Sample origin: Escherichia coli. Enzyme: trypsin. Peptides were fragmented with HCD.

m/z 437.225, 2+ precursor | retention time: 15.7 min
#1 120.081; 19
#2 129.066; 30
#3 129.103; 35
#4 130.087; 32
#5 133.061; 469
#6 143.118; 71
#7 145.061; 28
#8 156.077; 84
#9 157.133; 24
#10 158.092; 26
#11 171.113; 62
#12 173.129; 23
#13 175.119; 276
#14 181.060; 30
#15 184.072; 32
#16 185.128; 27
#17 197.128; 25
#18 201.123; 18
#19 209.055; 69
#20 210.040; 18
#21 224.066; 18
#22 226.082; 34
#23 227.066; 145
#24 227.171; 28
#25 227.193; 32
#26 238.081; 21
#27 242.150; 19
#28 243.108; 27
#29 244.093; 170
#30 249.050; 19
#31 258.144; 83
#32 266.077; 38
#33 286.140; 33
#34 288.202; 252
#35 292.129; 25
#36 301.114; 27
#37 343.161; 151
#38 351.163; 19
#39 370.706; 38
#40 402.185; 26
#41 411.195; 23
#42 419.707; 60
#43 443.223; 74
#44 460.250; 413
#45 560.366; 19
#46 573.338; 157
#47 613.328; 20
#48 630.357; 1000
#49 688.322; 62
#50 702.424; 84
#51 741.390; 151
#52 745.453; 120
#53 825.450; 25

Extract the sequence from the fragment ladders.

The precursor ion at m/z 437.225 carries charge 2+, so its neutral mass is 872.435 Da.

y ions: C-terminus first, starting mass water plus a proton (19.018):
y1 175.119: +156.101 = R
y2 288.202: +113.083 = L/I
y3 460.250: +172.048 = D(+57.02)
y4 573.338: +113.088 = L/I
y5 630.357: +57.019 = G
Going from the last y ion to the whole peptide (MH+): 243.09 = a gap that could be D + Q, or E + N, or G + W

b ladder from the N-terminus, baseline proton = 1.007:
b2 244.093: +243.086 = a gap that could be D + Q, or E + N, or G + W
b3 301.114: +57.021 = G

Together the steps give <243.086>GLD(cam)LR, with each open stretch written as its mass. L is written for L/I.

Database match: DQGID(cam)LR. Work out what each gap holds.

DQ accounts for the 243.086 gap (calc. 243.086).
The peptide's calculated mass is 872.435 Da.

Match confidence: strong, 90%
Fragment matches: 630.357 y5+, 460.250 y3+, 175.119 y1+, 288.202 y2+, 244.093 b2+, 573.338 y4+, 741.390 y6-NH3+, 343.161 int GID(cam), 227.066 b2-NH3+, 258.144 int ID(cam)-CO, 443.223 y3-NH3+, 143.118 int GI-CO, 171.113 int GI, 370.706 y6-H2O++, 226.082 b2-H2O+, 286.140 int ID(cam), 301.114 b3+, 158.092 y1-NH3+, 613.328 y5-NH3+